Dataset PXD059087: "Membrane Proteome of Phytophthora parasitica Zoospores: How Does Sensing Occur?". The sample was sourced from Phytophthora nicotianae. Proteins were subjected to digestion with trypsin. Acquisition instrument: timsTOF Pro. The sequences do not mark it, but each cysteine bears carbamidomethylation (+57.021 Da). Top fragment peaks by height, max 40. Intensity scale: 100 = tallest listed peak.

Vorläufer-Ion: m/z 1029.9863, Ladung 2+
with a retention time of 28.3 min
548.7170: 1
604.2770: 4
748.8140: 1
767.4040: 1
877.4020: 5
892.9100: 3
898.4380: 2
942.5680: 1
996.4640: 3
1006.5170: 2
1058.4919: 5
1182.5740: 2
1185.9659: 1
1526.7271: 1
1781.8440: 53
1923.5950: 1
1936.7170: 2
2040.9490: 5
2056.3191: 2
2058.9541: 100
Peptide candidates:
1. NYPGTACISVNN(deam)YGDVVSK | 0.45
2. NYPGTACISVN(deam)NYGDVVSK | 0.40
Positional isomers that this scan does not fully resolve.
Taxon: Phytophthora nicotianae
What each peak is for the first candidate:
548.7170: 1 ?
604.2770: 4 b6+
748.8140: 1 ?
767.4040: 1 y7+
877.4020: 5 b8+
892.9100: 3 ?
898.4380: 2 ?
942.5680: 1 ?
996.4640: 3 y9+
1006.5170: 2 ?
1058.4919: 5 ?
1182.5740: 2 y11+
1185.9659: 1 ?
1526.7271: 1 y14+
1781.8440: 53 y17+
1923.5950: 1 ?
1936.7170: 2 ?
2040.9490: 5 ?
2056.3191: 2 ?
2058.9541: 100 precursor+